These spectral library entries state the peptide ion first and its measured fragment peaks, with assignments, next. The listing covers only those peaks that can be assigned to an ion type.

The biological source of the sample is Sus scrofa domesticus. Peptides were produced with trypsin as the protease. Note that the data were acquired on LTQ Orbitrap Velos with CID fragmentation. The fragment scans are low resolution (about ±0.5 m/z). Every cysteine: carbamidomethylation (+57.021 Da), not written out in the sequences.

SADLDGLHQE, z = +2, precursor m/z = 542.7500
927.45,16.97 (y8 isotope)
926.45,37.28 (y8)
908.43,3.88 (y8-H2O)
812.56,6.72 (y7 isotope)
811.48,24.49 (y7)
809.36,4.44 (b8)
699.42,31.88 (y6 isotope)
698.33,100.00 (y6)
673.45,9.25 (b7 isotope)
672.41,26.07 (b7)
654.31,8.11 (b7-H2O)
584.25,11.69 (y5 isotope)
583.25,46.95 (y5)
559.22,3.47 (b6)
503.18,4.75 (b5 isotope)
502.25,22.88 (b5)
484.27,6.68 (b5-H2O)
463.86,13.93 (y8^2+)
414.32,10.82 (y3 isotope)
413.25,57.96 (y3)
388.26,4.16 (b4 isotope)
387.32,17.72 (b4)
369.30,6.43 (b4-H2O)
359.21,15.17 (a4)
274.16,73.44 (b3)
258.22,13.88 (y2-H2O)
159.18,9.17 (b2)
Confidence in the match: confident

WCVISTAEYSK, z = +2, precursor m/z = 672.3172
998.57,34.67 (y9 isotope)
997.55,92.29 (y9)
899.48,42.11 (y8 isotope)
898.57,90.43 (y8)
786.49,38.65 (y7 isotope)
785.47,100.00 (y7)
699.48,10.33 (y6 isotope)
698.48,25.20 (y6)
597.33,29.52 (y5)
559.39,23.39 (b4)
531.29,8.16 (a4)
526.32,15.30 (y4)
446.21,44.26 (b3)
397.35,15.32 (y3)
347.19,49.19 (b2)
319.23,16.50 (a2)
Confidence in the match: confident